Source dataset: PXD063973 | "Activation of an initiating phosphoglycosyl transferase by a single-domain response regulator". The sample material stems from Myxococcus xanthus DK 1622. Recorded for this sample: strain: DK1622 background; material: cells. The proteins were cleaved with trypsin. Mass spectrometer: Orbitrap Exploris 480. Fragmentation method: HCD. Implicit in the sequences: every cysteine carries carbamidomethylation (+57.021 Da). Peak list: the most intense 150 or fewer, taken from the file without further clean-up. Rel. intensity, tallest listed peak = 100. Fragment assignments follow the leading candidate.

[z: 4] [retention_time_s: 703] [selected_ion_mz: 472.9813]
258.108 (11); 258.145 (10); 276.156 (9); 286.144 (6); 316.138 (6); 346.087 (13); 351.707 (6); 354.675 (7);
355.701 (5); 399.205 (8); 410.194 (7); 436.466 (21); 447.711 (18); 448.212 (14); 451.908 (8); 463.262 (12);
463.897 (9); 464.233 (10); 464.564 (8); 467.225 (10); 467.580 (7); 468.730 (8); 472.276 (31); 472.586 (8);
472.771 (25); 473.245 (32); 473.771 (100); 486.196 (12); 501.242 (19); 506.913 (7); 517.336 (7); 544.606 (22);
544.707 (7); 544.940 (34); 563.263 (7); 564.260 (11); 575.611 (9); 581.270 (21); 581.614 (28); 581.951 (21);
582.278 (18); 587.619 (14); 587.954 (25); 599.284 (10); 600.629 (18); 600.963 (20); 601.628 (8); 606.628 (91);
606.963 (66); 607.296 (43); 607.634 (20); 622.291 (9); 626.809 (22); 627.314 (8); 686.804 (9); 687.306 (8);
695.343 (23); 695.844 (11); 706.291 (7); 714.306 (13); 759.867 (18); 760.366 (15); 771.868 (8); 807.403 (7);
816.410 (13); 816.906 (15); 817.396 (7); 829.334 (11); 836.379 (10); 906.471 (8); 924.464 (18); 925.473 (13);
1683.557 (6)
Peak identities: 258.108 -> b3, 258.145 -> y2-H2O, 276.156 -> y2, 399.205 -> y9+++, 463.897 -> y11+++, 464.233 -> y11+++ 13C, 464.564 -> y11+++ 13C2, 468.730 -> prec-NH3++++, 506.913 -> y12+++, 517.336 -> y4, 544.606 -> y13+++, 544.940 -> y13+++ 13C, 581.614 -> b15+++, 581.951 -> b15+++ 13C, 587.619 -> y14+++, 587.954 -> y14+++ 13C, 606.628 -> y15+++, 606.963 -> y15+++ 13C, 607.296 -> y15+++ 13C2, 607.634 -> y15+++ 13C3, 626.809 -> y10++, 627.314 -> y10++ 13C, 686.804 -> b12++, 687.306 -> b12++ 13C, 695.343 -> y11++, 695.844 -> y11++ 13C, 759.867 -> y12++, 760.366 -> y12++ 13C, 807.403 -> y13-H2O++, 816.410 -> y13++, 816.906 -> y13++ 13C, 906.471 -> y7-H2O, 924.464 -> y7, 925.473 -> y7 13C
Best candidate: AGELEHGRN(deam)EYDKLEK
ID confidence: 95%
Calculated monoisotopic mass: 1887.8963 Da; Error: -0.1 ppm; Explained intensity: 53%; Cleavages seen: 11 of 15; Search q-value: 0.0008; Protein: Adventurous-gliding motility protein Z (aglZ, Q1D823); Position in protein: 333-348